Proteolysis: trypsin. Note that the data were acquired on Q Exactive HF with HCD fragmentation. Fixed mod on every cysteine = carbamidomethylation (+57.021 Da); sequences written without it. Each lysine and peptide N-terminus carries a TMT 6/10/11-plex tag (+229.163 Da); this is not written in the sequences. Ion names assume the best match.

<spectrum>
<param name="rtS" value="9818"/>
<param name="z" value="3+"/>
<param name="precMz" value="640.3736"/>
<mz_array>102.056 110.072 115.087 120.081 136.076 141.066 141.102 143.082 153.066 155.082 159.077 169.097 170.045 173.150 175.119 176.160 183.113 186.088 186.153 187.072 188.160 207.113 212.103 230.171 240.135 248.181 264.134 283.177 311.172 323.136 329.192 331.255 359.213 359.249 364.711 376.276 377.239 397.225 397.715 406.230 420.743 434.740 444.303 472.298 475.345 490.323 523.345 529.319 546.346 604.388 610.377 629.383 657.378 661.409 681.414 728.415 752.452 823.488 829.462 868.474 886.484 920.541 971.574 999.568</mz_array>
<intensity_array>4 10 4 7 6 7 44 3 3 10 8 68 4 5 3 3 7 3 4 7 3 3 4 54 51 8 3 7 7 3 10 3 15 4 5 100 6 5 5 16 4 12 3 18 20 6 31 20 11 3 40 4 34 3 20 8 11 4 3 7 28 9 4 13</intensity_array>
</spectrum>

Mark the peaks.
{"102.056": "E immonium", "115.087": "int. AA-28", "120.081": "F immonium", "141.066": "int. TG-18", "141.102": "int. PA-28", "143.082": "int. AA", "159.077": "int. TG", "169.097": "int. PA", "186.088": "int. GQ", "230.171": "intact tag", "240.135": "int. PAA", "311.172": "int. PAAA", "359.213": "b1", "359.249": "y1-17", "376.276": "y1", "444.303": "a2", "472.298": "b2", "523.345": "y2", "529.319": "b3", "610.377": "y3", "629.383": "a4", "657.378": "b4", "681.414": "y4", "728.415": "b5", "752.452": "y5", "823.488": "y6", "829.462": "b6", "868.474": "b7-18", "886.484": "b7", "920.541": "y7", "971.574": "a8", "999.568": "b8"}

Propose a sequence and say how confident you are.
ELGQATGLPAAASFK (prob. 99%)

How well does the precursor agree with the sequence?
Using the theoretical m/z of 640.3716, one obtains an error of +3.1 ppm.

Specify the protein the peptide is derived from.
Bifunctional phosphoribosylaminoimidazolecarboxamide formyltransferase (EMIHUDRAFT_424199, R1ELN4), residues 252 to 266.